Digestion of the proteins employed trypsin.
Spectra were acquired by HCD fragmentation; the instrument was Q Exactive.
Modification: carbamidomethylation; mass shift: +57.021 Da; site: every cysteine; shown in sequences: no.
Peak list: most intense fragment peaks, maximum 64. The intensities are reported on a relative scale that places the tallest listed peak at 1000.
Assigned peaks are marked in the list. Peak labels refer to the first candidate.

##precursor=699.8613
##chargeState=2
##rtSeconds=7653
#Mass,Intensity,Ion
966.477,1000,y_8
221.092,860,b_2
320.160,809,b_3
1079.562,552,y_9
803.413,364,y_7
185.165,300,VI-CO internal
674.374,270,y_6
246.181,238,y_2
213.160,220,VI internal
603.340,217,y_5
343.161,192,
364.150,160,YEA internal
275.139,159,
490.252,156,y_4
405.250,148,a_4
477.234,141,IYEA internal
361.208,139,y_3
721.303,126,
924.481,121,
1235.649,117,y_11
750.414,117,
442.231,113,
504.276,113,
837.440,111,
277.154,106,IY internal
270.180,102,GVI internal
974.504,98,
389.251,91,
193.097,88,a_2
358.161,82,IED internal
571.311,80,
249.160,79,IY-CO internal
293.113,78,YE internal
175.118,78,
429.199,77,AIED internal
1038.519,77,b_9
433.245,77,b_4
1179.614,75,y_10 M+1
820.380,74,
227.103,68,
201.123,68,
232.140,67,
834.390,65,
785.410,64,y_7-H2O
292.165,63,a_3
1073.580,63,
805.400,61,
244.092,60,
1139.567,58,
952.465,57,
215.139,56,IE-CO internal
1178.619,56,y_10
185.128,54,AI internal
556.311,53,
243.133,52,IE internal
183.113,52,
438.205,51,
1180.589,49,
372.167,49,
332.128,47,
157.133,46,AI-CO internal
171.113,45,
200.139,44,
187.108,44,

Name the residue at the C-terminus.
It is lysine (K).

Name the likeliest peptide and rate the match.
YGVIYEAIEDVK (confidence 0.99)

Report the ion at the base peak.
m/z 966.477 is y_8: the last 8 residues (YEAIEDVK), charge 1+.